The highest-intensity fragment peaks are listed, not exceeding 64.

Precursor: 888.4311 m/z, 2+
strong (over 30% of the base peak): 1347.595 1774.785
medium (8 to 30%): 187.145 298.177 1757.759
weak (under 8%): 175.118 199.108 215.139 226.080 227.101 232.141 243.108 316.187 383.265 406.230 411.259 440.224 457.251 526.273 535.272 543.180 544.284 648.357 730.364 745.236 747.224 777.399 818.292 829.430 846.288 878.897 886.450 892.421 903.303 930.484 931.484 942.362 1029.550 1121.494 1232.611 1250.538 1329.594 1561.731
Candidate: TITLPENDDELEGTTK (99%)
Modified residues: none; Calculated mass: 1774.8473 Da; Mass error: +0.2 ppm; Explained intensity: 32%; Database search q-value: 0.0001; Stretches of unproven order: T1-I2, N7-D8, G13-K16
Identified fragments: [(406.230, "y4"), (535.272, "y5"), (648.357, "y6"), (777.399, "y7"), (892.421, "y8"), (1121.494, "y10"), (1250.538, "y11"), (1347.595, "y12"), (1561.731, "y14"), (215.139, "b2"), (316.187, "b3"), (298.177, "b3-H2O"), (411.259, "b4-H2O"), (187.145, "a2")]

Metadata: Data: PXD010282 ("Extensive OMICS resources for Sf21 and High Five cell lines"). The study covers Spodoptera frugiperda and Trichoplusia ni. Peptides were produced with trypsin as the protease. Fragment m/z values are singly charged equivalents where a charge could be assigned, and as recorded otherwise.